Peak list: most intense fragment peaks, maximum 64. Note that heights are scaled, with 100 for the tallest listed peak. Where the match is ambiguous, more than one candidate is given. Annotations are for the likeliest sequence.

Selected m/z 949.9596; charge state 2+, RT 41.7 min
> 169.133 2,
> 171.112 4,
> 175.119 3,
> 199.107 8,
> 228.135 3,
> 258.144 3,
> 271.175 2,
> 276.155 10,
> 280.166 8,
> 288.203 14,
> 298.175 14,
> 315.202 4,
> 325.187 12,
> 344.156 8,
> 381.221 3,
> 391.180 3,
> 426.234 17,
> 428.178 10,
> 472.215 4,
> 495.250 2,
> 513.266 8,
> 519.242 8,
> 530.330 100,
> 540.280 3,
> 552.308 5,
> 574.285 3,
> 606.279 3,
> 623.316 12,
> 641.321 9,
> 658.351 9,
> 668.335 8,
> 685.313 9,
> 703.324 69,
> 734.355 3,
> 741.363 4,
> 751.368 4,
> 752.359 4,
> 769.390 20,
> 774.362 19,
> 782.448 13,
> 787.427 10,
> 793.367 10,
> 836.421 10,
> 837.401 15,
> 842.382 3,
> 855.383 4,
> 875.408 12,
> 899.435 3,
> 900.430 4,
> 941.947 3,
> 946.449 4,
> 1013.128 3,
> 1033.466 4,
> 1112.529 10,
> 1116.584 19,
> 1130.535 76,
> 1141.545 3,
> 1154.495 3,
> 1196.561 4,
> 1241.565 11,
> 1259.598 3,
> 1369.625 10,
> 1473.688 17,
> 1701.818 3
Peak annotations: 276.155 (y2 +EK), 391.180 (y3 +D), 519.242 (y5 +GA), 606.279 (y6 +S), 703.324 (y7 +P), 774.362 (y8 +A), 875.408 (y9 +T), 946.449 (y10 +A), 1033.466 (y11 +S), 1130.535 (y12 +P), 1473.688 (y15 +SQQ), 899.435 (y18(2+) +PVQ), 199.107 (b2 +TP), 298.175 (b3 +V), 426.234 (b4 +Q), 513.266 (b5 +S), 641.321 (b6 +Q), 769.390 (b7 +Q), 258.144 (y2-H2O), 685.313 (y7-H2O), 1112.529 (y12-H2O), 1241.565 (y13-NH3), 1369.625 (y14-NH3), 842.382 (y17-NH3(2+)), 280.166 (b3-H2O), 495.250 (b5-H2O), 623.316 (b6-H2O), 751.368 (b7-H2O), 752.359 (b7-NH3), 171.112 (a2), 228.135 (int VQ), 325.187 (int PVQ), 344.156 (int QSQ), 428.178 (int PSGAD), 472.215 (int QSQQ), 540.280 (int PVQSQ), 668.335 (int PVQSQQ)
Putative peptide: TPVQSQQPSATAPSGADEK
Assignment confidence: firm, 99%
Calculated monoisotopic mass: 1897.9017 Da
Error: +1.5 ppm
Bonds covered: 16 of 18
Protein match: 26S proteasome non-ATPase regulatory subunit 2 (Psmd2, Q4FZT9)
Position in protein: 9-27
Measured neutral mass: 1897.905 Da
Order taken from the database: G15-A16, E18-K19

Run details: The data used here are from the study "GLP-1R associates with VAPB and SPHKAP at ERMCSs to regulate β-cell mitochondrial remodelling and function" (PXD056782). Taxonomy: Rattus norvegicus. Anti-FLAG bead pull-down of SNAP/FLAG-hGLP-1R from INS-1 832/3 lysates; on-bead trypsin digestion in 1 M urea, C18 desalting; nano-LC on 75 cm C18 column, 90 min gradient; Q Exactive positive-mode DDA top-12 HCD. Recorded for this sample: material: beta cell line (insulinoma cells); extract: anti-FLAG co-immunoprecipitate, on-bead tryptic digest. For digestion, trypsin was used. Instrument: Q Exactive, HCD.